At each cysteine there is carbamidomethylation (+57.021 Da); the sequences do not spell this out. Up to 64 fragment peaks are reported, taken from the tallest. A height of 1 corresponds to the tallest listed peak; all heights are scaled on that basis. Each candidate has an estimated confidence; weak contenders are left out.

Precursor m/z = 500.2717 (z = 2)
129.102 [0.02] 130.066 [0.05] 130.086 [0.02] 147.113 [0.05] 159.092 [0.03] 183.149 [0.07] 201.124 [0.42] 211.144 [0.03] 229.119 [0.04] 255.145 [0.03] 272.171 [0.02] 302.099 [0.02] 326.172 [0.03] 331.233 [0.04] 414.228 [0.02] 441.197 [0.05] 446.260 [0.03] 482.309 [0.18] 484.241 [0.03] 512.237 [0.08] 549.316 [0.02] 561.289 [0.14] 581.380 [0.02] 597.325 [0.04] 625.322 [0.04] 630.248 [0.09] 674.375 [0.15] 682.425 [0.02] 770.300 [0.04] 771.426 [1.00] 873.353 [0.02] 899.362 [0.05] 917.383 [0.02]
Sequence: DIPLDDALK
How sure: 0.99
Chemical formula: C44H74N10O16
Mass error: +0.4 ppm
Matched intensity: 77%
Bonds covered: 6 of 8
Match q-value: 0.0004
Measured neutral mass: 998.529 Da
Order taken from the database: D1-I2, A7-L8
Marked peaks: 129.102 is y1-H2O+ | 130.086 is y1-NH3+ | 147.113 is y1+ | 183.149 is int. IP-CO | 201.124 is a2+ | 211.144 is int. IP | 229.119 is b2+ | 302.099 is int. DDA | 326.172 is b3+ | 331.233 is y3+ | 441.197 is int. PLDD | 446.260 is y4+ | 512.237 is int. PLDDA | 561.289 is y5+ | 625.322 is int. PLDDAL | 674.375 is y6+ | 771.426 is y7+

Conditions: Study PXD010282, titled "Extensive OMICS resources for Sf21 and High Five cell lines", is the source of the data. Species in the dataset: Spodoptera frugiperda and Trichoplusia ni. Recorded for this sample: strain: High Five; material: cells; extract: tryptic peptides, high pH reversed-phase prefractionated; method: MaxQuant Andromeda peak list, HCD FTMS. The digestion used trypsin. Fragment m/z values are singly charged equivalents where a charge could be assigned, and as recorded otherwise.